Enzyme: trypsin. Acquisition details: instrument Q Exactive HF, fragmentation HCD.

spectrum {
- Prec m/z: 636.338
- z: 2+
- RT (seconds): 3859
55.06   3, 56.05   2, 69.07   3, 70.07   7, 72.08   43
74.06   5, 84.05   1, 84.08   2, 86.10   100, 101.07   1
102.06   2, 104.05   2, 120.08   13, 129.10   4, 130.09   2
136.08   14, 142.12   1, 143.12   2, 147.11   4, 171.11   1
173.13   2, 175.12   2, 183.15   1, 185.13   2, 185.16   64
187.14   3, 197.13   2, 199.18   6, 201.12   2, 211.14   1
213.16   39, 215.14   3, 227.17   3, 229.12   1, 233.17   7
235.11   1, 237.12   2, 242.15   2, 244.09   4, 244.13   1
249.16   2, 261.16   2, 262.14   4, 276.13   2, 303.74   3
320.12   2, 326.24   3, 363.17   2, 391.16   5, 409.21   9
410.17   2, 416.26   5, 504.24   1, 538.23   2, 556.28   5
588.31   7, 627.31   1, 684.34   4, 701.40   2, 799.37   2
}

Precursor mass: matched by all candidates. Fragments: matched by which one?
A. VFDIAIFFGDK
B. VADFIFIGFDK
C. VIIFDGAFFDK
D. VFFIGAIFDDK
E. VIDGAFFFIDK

C, which is VIIFDGAFFDK. Ion matches (b and y): 2 for A, 4 for B, 9 for C, 2 for D and 3 for E.

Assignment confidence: 0.99
Assignments: 72.08 = immonium V; 84.08 = immonium K-NH3; 86.10 = immonium L/I; 120.08 = immonium F; 129.10 = y1-H2O; 130.09 = y1-NH3; 147.11 = y1; 185.16 = a2; 199.18 = int(II-CO); 213.16 = b2; 227.17 = int(II); 233.17 = int(IF-CO); 244.09 = int(DGA); 244.13 = y2-H2O; 261.16 = int(IF); 262.14 = y2; 276.13 = int(GAF); 320.12 = int(FDG); 326.24 = b3; 391.16 = int(FDGA); 409.21 = y3; 410.17 = int(FFD); 556.28 = y4; 627.31 = y5; 684.34 = y6; 799.37 = y7